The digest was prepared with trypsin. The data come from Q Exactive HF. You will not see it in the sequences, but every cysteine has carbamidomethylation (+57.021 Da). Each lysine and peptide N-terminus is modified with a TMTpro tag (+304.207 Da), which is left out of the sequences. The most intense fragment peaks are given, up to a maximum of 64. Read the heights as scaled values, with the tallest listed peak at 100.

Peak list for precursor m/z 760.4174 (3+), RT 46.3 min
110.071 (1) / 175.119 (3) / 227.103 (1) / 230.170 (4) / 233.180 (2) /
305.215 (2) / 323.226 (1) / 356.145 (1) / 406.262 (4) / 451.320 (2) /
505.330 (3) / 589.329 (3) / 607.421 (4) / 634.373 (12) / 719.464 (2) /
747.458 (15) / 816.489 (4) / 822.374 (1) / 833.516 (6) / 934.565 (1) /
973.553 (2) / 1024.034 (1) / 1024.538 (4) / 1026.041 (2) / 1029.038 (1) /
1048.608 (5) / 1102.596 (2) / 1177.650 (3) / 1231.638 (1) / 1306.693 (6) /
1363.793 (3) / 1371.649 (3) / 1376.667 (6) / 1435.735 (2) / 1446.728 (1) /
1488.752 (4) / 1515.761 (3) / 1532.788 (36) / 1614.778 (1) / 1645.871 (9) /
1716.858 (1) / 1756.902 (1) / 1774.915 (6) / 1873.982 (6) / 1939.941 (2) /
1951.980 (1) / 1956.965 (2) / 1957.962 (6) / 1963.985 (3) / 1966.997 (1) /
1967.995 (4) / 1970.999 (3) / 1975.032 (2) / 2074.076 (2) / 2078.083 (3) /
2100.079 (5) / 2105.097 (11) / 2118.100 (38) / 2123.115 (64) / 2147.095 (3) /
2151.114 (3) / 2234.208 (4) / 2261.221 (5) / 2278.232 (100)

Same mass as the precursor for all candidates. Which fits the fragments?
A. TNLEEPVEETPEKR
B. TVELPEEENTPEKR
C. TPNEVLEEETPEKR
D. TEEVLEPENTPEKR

Selected: B, TVELPEEENTPEKR.

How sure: firm
What each peak is:
1532.788 → y10
747.458 → b4
634.373 → b3
1645.871 → y11
833.516 → y4
1774.915 → y12
1306.693 → y8
1873.982 → y13
1048.608 → y6
406.262 → b1
607.421 → y2
816.489 → y4-NH3
175.119 → y1
505.330 → b2
589.329 → y7++
1177.650 → y7
1515.761 → y10-NH3
973.553 → b6
1102.596 → b7
1435.735 → y9
305.215 → cleaved tag
719.464 → a4
1231.638 → b8
1756.902 → y12-H2O
934.565 → y5
356.145 → internal-PEE
1446.728 → b10